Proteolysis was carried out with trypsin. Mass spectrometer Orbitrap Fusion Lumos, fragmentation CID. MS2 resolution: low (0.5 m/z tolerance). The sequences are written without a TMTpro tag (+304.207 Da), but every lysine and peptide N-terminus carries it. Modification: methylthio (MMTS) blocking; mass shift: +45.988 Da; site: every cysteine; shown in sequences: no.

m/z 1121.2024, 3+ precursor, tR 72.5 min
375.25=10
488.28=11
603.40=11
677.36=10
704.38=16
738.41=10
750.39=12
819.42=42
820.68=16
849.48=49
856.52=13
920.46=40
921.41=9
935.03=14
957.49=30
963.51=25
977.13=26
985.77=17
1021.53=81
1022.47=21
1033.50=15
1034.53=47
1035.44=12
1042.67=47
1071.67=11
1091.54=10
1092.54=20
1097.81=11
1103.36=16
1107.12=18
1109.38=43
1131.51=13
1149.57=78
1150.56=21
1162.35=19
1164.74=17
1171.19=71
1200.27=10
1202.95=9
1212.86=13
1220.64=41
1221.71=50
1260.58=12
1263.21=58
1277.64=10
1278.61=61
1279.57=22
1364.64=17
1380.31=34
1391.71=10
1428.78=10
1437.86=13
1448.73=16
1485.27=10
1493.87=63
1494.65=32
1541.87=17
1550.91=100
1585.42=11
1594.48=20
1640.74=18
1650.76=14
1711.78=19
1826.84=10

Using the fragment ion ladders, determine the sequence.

The neutral mass of the precursor (m/z 1121.2024, 3+) is 3360.585 Da.

y ions, from the C-terminus, starting at water plus a proton (19.018):
y 375.25: +356.23 = a gap, not read here
y 488.28: +113.03 = L/I
y 603.40: +115.12 = D
y 704.38: +100.98 = T
y 819.42: +115.04 = D
y 920.46: +101.04 = T
y 1021.53: +101.07 = T
y 1092.54: +71.01 = A
y 1149.57: +57.03 = G
y 1278.61: +129.04 = E
y 1391.71: +113.10 = L/I
y 1448.73: +57.02 = G
y 1650.76: +202.03 = possibly A + M, or D + S, or T + T
Taking the last y ion from MH+ leaves 1710.83 = a gap, not read here

Starting from a proton (1.007), the b series reads from the N-terminus:
b 750.39: +749.38 = a gap, not read here
b 849.48: +99.09 = V
b 963.51: +114.03 = N
b 1034.53: +71.02 = A
b 1091.54: +57.01 = G
b 1220.64: +129.10 = E
b 1277.64: +57.00 = G
b 1364.64: +87.00 = S
b 1640.74: +276.10 = possibly E + F, or E + M(+15.99), or L/I + Y
b 1711.78: +71.04 = A
b 1826.84: +115.06 = D

b 1826.84 plus y 1448.73 differs from the neutral mass plus two protons by 87.03 = S

The steps fix <gap 749.38>VNAGEGS<gap 276.10>ADSGLEGATTDTDL<gap 356.23>, where a mass stands for residues that they leave open. Any L could be I.

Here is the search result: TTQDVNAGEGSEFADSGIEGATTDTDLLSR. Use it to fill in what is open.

749.38: (tmtpro)-TTQD, 749.388 by calculation
276.10: EF, 276.111 by calculation
356.23: LSR, 356.217 by calculation
Calculated mass 3360.577 Da; observed 3360.585 Da.

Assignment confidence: near certain
Marked peaks: [(375.25, "y3"), (488.28, "y4"), (603.40, "y5"), (704.38, "y6"), (750.39, "b4"), (819.42, "y7"), (849.48, "b5"), (856.52, "b14(2+)"), (920.46, "y8"), (921.41, "y8+i"), (935.03, "y18(2+)"), (957.49, "b16(2+)"), (963.51, "b6"), (977.13, "b17-H2O(2+)"), (1021.53, "y9"), (1022.47, "y9+i"), (1033.50, "b18-H2O(2+)"), (1034.53, "b7"), (1035.44, "b7+i"), (1042.67, "b18(2+)"), (1071.67, "y21(2+)"), (1091.54, "b8"), (1092.54, "y10"), (1107.12, "b19(2+)"), (1131.51, "y11-H2O"), (1149.57, "y11"), (1150.56, "y11+i"), (1164.74, "y23(2+)"), (1171.19, "b21(2+)"), (1200.27, "y24(2+)"), (1220.64, "b9"), (1221.71, "b22(2+)"), (1260.58, "b10-NH3 or y12-H2O"), (1263.21, "b23-H2O(2+)"), (1277.64, "b10"), (1278.61, "y12"), (1279.57, "y12+i"), (1364.64, "b11"), (1380.31, "b25(2+)"), (1391.71, "y13"), (1437.86, "b26(2+)"), (1448.73, "y14"), (1485.27, "b27-H2O(2+)"), (1493.87, "b12 or b27(2+)"), (1541.87, "b28-H2O(2+)"), (1550.91, "b28(2+)"), (1585.42, "b29-H2O(2+)"), (1594.48, "b29(2+)"), (1640.74, "b13"), (1650.76, "y16"), (1711.78, "b14"), (1826.84, "b15")]